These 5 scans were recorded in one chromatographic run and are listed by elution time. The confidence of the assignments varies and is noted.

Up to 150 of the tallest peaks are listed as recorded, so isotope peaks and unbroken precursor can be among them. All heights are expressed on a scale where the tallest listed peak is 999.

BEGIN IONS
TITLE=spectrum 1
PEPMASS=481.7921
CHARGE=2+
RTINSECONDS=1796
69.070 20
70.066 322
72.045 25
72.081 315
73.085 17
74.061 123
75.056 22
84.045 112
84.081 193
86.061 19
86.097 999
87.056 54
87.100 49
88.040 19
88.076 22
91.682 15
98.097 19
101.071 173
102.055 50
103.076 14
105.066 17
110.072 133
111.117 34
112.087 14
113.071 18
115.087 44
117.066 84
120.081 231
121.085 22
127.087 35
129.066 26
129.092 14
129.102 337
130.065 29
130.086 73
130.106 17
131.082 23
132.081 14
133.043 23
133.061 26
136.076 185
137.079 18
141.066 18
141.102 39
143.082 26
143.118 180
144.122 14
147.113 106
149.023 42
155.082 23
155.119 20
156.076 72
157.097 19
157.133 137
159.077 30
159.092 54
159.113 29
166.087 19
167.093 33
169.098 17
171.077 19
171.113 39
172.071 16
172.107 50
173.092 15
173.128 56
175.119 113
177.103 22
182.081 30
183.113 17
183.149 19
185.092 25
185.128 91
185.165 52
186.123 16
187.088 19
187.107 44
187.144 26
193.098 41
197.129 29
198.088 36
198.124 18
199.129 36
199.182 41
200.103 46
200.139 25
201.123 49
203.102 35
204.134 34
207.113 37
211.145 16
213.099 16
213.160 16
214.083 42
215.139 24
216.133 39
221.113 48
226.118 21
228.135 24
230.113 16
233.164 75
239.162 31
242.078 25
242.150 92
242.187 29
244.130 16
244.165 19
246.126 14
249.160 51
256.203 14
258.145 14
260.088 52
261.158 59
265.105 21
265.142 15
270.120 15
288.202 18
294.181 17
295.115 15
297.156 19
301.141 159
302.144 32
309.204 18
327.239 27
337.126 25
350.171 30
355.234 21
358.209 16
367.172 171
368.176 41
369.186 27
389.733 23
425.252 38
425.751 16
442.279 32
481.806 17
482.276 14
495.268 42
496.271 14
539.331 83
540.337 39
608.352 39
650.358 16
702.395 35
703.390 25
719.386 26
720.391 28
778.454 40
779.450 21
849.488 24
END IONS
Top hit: LAGLLKPGGH (very likely, 90%)
Mods: none | Monoisotopic mass: 961.5709 Da | Matched intensity: 33% | Cleavages seen: 9 of 9
Explained peaks: {"70.066": "immonium P", "84.081": "immonium K-NH3", "86.097": "immonium L/I", "87.100": "immonium L/I+i", "110.072": "immonium H", "156.076": "y1", "157.133": "a2", "185.128": "b2", "213.099": "y2", "242.150": "b3", "270.120": "y3", "327.239": "a4", "355.234": "b4", "367.172": "y4", "368.176": "y4+i", "389.733": "y8^2", "425.252": "y9^2", "425.751": "y9^2+i", "495.268": "y5", "496.271": "y5+i", "608.352": "y6", "778.454": "y8", "779.450": "y8+i", "849.488": "y9"}

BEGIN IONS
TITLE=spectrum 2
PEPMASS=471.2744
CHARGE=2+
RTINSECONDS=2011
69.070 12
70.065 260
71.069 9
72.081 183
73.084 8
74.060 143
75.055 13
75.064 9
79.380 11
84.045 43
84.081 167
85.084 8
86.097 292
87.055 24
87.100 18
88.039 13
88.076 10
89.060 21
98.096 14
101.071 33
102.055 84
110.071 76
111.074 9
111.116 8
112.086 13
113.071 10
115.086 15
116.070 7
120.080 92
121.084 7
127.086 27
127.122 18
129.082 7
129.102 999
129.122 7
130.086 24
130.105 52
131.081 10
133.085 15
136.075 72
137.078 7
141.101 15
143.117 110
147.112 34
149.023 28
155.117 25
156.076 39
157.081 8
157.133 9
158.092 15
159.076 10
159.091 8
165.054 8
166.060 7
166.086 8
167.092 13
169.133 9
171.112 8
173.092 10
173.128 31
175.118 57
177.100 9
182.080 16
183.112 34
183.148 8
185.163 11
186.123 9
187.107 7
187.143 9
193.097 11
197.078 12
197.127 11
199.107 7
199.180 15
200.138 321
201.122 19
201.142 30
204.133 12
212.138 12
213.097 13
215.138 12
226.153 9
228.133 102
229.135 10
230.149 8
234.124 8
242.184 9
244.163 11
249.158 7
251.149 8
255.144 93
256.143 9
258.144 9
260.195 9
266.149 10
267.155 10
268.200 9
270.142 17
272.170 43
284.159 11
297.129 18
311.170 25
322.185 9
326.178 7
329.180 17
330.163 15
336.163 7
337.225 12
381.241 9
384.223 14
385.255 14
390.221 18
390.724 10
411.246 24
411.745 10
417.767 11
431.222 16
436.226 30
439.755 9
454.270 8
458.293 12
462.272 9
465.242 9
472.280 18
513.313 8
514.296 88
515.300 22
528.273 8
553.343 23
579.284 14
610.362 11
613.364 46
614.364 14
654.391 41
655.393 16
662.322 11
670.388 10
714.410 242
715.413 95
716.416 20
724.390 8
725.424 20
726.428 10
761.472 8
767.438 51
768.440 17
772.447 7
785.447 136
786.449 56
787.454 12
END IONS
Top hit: AISGILDPR (toss-up, 40%) or [Carbamidomethyl]-TLLVADPR (long shot, 15%)
The evidence is split between these peptides.
Explained peaks for the first candidate: {"70.065": "immonium P", "71.069": "immonium P+i", "86.097": "immonium L/I", "87.100": "immonium L/I+i", "88.039": "immonium D", "112.086": "immonium R-NH3", "157.133": "a2", "158.092": "y1-NH3", "175.118": "y1", "244.163": "a3", "255.144": "y2-NH3", "256.143": "y2-NH3+i", "272.170": "y2", "311.170": "b4-H2O", "329.180": "b4", "462.272": "p-H2O^2", "613.364": "y5", "614.364": "y5+i"}

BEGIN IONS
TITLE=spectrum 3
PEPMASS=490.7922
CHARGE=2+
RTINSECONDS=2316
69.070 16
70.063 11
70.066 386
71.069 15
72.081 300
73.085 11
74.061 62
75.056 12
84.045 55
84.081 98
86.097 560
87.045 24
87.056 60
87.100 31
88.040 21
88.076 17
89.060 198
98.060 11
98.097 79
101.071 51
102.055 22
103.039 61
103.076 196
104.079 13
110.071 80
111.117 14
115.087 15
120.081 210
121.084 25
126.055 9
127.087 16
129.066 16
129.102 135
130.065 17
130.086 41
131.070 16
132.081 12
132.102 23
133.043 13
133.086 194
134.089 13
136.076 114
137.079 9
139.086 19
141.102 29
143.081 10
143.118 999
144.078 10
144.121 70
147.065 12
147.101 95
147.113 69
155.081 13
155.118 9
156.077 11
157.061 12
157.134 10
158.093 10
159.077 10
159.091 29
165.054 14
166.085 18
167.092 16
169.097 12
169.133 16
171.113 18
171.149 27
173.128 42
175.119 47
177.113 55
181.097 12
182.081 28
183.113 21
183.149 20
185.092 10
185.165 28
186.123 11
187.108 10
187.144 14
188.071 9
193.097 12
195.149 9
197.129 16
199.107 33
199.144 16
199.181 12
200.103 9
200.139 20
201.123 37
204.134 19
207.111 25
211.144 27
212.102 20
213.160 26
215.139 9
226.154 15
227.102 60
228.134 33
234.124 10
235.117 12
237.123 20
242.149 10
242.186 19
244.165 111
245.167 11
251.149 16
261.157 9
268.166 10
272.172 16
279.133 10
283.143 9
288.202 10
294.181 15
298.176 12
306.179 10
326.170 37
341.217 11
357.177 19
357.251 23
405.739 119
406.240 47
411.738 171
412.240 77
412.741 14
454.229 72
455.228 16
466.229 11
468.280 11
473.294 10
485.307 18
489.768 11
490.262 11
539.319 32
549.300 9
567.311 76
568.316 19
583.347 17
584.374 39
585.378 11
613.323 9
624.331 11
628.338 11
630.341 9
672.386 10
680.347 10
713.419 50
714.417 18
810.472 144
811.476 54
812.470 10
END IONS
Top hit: [Carbamidomethyl]-LPEVQLPK (likely, 75%)
Explained peaks: {"70.066": "immonium P", "71.069": "immonium P+i", "72.081": "immonium V", "73.085": "immonium V+i", "84.045": "immonium E-H2O", "84.081": "immonium K-NH3", "86.097": "immonium L/I", "87.100": "immonium L/I+i", "101.071": "immonium Q", "102.055": "immonium E", "129.102": "y1-H2O", "130.086": "y1-NH3", "143.118": "a1", "144.121": "a1+i", "147.113": "y1", "171.113": "b1", "183.149": "internal LP-CO", "199.107": "internal PE-CO", "200.139": "internal VQ-CO", "211.144": "internal LP", "226.154": "y2-H2O", "227.102": "internal PE", "228.134": "internal VQ", "242.149": "internal QL", "244.165": "y2", "245.167": "y2+i", "268.166": "b2", "326.170": "internal PEV", "341.217": "internal VQL", "357.177": "internal EVQ", "357.251": "y3", "405.739": "y7^2", "406.240": "y7^2+i", "454.229": "internal PEVQ", "455.228": "internal PEVQ+i", "468.280": "y4-NH3", "485.307": "y4", "567.311": "internal PEVQL", "568.316": "internal PEVQL+i", "584.374": "y5", "585.378": "y5+i", "624.331": "b5", "713.419": "y6", "714.417": "y6+i", "810.472": "y7", "811.476": "y7+i", "812.470": "y7+2i"}

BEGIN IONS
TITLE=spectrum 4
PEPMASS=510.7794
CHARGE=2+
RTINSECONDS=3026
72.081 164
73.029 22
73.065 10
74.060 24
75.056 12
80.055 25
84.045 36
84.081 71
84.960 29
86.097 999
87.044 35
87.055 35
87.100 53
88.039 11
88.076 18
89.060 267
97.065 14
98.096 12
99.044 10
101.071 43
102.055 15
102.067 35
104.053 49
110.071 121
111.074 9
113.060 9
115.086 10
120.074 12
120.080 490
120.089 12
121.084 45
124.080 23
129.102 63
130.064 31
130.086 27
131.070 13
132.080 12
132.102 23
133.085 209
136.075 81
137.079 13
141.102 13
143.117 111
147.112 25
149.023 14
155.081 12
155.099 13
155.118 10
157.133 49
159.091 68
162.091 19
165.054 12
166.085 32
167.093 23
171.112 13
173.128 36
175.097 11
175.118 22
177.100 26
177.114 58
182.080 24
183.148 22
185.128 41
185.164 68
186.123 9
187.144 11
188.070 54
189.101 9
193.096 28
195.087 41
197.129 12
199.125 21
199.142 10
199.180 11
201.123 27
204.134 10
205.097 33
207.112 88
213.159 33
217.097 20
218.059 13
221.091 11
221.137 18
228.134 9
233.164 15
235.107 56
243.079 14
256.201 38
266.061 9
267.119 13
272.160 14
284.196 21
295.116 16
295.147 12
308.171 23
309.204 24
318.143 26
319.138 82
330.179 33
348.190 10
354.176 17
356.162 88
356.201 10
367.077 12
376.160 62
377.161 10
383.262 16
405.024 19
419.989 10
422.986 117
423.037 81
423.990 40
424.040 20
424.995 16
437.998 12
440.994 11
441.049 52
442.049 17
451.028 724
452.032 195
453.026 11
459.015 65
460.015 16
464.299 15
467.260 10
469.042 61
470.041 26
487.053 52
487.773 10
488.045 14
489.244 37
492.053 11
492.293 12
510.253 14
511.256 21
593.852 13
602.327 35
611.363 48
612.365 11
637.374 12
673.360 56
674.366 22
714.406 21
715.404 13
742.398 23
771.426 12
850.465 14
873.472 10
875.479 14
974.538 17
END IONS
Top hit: FSIAILGHY (very likely, 95%)
Mods: none | Monoisotopic mass: 1019.5440 Da | Matched intensity: 34% | Cleavages seen: 8 of 8
Explained peaks: {"86.097": "immonium L/I", "87.100": "immonium L/I+i", "110.071": "immonium H", "111.074": "immonium H+i", "120.080": "immonium F", "121.084": "immonium F+i", "136.075": "immonium Y", "137.079": "immonium Y+i", "182.080": "y1", "207.112": "a2", "217.097": "b2-H2O", "235.107": "b2", "272.160": "internal SIA", "284.196": "internal ILG", "308.171": "internal LGH", "319.138": "y2", "330.179": "b3-H2O", "348.190": "b3", "376.160": "y3", "377.161": "y3+i", "489.244": "y4", "602.327": "y5", "673.360": "y6", "674.366": "y6+i", "873.472": "y8"}

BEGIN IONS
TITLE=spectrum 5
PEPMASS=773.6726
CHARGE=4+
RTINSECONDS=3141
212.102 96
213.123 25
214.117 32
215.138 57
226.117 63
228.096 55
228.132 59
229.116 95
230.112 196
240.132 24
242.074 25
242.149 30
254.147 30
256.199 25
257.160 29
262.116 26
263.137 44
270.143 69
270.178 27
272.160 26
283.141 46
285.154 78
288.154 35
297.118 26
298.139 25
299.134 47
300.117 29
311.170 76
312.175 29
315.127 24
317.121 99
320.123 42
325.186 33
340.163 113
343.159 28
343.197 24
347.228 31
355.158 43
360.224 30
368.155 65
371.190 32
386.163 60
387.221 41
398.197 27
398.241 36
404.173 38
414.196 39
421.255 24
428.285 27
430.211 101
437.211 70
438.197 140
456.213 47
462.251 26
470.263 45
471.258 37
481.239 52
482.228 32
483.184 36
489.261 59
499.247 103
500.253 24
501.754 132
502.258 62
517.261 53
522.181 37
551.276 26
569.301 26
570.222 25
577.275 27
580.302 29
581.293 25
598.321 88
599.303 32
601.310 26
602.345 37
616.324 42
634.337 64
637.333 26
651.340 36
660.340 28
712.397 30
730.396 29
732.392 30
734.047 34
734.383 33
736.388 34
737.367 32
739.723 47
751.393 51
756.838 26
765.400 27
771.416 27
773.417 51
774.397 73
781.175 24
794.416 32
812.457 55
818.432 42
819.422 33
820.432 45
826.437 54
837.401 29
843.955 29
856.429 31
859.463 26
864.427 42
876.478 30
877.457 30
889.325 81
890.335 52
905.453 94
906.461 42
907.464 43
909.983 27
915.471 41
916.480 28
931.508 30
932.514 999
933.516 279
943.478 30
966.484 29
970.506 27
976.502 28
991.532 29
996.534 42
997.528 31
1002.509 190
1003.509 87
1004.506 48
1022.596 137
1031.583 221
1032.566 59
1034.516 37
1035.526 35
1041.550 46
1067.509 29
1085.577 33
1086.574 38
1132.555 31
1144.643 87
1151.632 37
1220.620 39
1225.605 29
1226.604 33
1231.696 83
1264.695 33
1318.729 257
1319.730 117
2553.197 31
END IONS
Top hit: [Carbamidomethyl]-MQIFVKTLTGKTITLEVEPSDTIENVK (toss-up, 40%)
Explained peaks: {"317.121": "b2", "343.197": "y3-NH3", "360.224": "y3", "430.211": "b3", "471.258": "y4-H2O", "489.261": "y4", "501.754": "y9^2", "502.258": "y9^2+i", "577.275": "b4", "580.302": "b10-NH3^2", "602.345": "y5", "818.432": "y7", "819.422": "y7+i", "843.955": "y15^2", "905.453": "y8", "906.461": "y8+i", "907.464": "y8+2i", "931.508": "b16^2", "1002.509": "y9", "1003.509": "y9+i", "1004.506": "y9+2i", "1085.577": "b19-NH3^2", "1144.643": "y21^2"}

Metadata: Conditions of this sample: material: lung. Digest: trypsin. Ions fragmented via HCD.